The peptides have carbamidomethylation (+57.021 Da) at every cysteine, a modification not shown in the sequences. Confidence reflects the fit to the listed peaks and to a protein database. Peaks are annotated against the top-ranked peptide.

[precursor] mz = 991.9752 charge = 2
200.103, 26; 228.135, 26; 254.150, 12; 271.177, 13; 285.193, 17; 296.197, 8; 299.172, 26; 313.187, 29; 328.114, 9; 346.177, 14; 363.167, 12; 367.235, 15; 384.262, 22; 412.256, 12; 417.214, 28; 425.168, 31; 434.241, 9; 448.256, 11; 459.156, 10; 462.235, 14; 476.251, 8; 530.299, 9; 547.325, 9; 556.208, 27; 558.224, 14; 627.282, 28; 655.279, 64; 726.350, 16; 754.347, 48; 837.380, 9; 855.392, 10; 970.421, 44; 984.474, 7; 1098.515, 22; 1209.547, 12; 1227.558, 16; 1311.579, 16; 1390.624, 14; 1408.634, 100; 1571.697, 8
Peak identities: int GAA = 200.10, b3 = 228.14, a4 = 271.18, b4 = 299.17, int GAAL = 313.19, int PDD = 328.11, a5 = 384.26, b5 = 412.26, int PPDD = 425.17, int PDDM = 459.16, int PPDDM = 556.21, int PDDMV = 558.22, int PPDDMV = 655.28, y8 = 984.47, y11 = 1311.58, y12-H2O = 1390.62, y12 = 1408.63, y13 = 1571.70
Best candidate: VGAALYPPDDMVVTDKEY
Assignment confidence: fairly high
Elemental formula: C89H135N19O30S; Intensity explained: 55%; Cleavages seen: 6 of 17; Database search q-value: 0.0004; From protein: NADH dehydrogenase [ubiquinone] 1 alpha subcomplex assembly factor 3 (nuaf-3, Q93931); Organism: Caenorhabditis elegans; Measured neutral mass: 1981.936 Da; Stretches of unproven order: V1-A3, P8-D10, M11-Y18

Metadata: The sample originates from Caenorhabditis elegans. Sample details: strain: syp-4::ha(ie29); gfp::cosa-1(meIs8); genotype: HA-tagged SYP-4, GFP-tagged COSA-1; material: meiotic nuclei from germline; time: young adult (48 hours after L1); medium: peptone-enriched nematode growth medium with E. coli OP50; treatment: bait: anti-HA antibody (SYP-4::HA); extract: anti-HA immunoprecipitation, in-gel digestion. Proteins were proteolysed with chymotrypsin.